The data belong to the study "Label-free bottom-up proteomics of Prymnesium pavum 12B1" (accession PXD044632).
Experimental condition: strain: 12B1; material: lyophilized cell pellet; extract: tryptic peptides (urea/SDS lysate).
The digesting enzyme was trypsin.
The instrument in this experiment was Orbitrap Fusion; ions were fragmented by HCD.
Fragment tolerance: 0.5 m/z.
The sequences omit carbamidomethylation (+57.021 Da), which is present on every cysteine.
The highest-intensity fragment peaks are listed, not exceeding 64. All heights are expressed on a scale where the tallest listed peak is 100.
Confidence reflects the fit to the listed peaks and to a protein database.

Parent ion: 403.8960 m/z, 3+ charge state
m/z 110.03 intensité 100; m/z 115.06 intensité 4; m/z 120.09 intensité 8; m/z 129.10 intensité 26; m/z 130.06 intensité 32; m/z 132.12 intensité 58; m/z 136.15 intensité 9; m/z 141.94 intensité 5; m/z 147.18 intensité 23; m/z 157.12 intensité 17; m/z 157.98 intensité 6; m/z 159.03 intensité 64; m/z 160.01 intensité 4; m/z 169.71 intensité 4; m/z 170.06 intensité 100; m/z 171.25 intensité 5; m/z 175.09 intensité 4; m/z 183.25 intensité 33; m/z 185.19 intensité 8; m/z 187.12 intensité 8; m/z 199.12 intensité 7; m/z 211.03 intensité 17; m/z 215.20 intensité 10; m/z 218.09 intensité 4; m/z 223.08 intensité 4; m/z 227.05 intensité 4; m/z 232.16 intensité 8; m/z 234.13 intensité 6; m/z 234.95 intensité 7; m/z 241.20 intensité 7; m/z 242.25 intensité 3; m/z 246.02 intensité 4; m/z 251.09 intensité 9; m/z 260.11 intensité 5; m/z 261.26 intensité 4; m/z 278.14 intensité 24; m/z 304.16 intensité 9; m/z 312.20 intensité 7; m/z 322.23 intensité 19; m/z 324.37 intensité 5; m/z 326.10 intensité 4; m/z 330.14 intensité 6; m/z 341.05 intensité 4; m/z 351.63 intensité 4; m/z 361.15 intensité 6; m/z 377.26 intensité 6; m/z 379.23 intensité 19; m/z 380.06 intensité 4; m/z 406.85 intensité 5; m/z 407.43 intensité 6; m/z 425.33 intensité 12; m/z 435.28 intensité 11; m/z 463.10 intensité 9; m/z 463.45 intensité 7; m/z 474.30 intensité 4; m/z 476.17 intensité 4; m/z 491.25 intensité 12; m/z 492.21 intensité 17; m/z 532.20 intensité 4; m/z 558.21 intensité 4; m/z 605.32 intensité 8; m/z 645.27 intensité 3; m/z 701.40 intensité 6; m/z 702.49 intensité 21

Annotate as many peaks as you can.
147.18 y1, 278.14 y2, 379.23 y3, 492.21 y4, 702.49 y6, 129.10 y1-H2O, 474.30 y4-H2O, 130.06 y1-NH3 or b2++, 110.03 immonium H, 159.03 immonium W, 380.06 y3 13C

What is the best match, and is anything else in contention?
WALHPLLTMK
Conf.: 0.99
Competing matches: -

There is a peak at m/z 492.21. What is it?
The ion at m/z 492.21 is y4, corresponding to the last 4 residues (LTMK), charge 1+.